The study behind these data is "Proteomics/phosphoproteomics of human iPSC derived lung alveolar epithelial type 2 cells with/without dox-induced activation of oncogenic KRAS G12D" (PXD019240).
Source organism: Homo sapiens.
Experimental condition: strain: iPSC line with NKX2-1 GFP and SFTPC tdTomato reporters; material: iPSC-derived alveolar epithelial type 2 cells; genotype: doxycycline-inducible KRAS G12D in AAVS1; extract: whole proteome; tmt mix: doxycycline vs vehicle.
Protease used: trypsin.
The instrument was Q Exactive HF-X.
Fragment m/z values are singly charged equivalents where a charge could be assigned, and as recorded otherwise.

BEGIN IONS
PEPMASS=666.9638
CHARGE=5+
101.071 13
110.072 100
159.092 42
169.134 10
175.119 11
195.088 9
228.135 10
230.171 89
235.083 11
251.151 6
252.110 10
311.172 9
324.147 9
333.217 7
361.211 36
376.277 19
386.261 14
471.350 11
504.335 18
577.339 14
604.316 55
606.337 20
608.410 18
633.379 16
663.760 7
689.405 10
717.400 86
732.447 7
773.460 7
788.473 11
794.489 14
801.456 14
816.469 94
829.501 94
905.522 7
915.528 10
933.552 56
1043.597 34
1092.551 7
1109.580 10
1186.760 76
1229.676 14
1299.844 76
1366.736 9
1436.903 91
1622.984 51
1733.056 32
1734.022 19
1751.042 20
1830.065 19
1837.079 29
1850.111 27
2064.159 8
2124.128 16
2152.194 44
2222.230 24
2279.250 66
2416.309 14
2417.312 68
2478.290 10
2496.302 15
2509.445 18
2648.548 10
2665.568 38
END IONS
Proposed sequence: [+229.1629]-MPFPVNHGASSEDTLLK[+229.1629]DAAK[+229.1629]VC[+57.0215]R (prob. 0.90)
PTMs: a TMT 6/10/11-plex tag on the N-terminus, a TMT 6/10/11-plex tag on K17, a TMT 6/10/11-plex tag on K21 and carbamidomethylation on C23; Chemical formula: C137[13C]12H243N36[15N]3O42S2; Calculated monoisotopic mass: 3329.7833 Da; Matched intensity: 29%; Bond coverage: 9 of 23; Protein's organism: Homo sapiens; Measured neutral mass: 3329.783 Da; Residues the ladder does not order: P2-V5, A9-S10, S11-D13, T14-D18, A19-C23
Ions assigned: immonium H at 110.072 | y1 at 175.119 | intact tag at 230.171 | int(PVN) at 311.172 | a1 at 333.217 | b1 at 361.211 | a3 at 577.339 | a5 at 773.460 | b5 at 801.456 | y6 at 933.552 | b8-NH3 at 1092.551 | b8 at 1109.580 | y11 at 1733.056 | y12-H2O at 1830.065 | y14 at 2064.159 | y16 at 2222.230 | y17 at 2279.250 | y18 at 2416.309